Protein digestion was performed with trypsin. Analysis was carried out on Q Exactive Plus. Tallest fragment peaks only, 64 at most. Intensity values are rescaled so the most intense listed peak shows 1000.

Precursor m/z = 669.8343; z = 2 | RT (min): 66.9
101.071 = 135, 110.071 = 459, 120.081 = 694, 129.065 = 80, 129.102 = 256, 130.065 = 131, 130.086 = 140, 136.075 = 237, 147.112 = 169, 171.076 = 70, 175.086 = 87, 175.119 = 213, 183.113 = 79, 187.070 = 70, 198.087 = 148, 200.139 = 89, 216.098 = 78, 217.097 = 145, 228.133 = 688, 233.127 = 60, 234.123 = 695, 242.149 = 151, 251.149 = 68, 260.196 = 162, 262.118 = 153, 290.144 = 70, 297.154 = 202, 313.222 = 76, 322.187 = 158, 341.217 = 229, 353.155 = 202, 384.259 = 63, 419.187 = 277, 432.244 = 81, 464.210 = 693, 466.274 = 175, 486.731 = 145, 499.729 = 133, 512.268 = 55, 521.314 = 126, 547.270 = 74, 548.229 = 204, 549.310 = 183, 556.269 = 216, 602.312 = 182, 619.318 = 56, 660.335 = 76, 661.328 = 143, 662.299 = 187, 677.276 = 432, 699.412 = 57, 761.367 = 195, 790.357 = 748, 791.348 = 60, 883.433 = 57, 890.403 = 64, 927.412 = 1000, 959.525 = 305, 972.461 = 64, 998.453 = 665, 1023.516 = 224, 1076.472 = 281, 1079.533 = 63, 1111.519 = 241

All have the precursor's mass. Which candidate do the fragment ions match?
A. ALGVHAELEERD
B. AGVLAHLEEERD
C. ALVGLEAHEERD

Best fit: B

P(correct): 0.99
Fragment matches:
101.07 → a2+
110.07 → imm. H
129.07 → b2+
200.14 → a3+
228.13 → b3+
251.15 → internal HL
290.14 → y2+
313.22 → a4+
322.19 → internal LAH
341.22 → b4+
419.19 → y3+
464.21 → y7++
499.73 → y8++
521.31 → a6+
547.27 → y9-H2O++
548.23 → y4+
549.31 → b6+
556.27 → y9++
677.28 → y5+
790.36 → y6+
927.41 → y7+
998.45 → y8+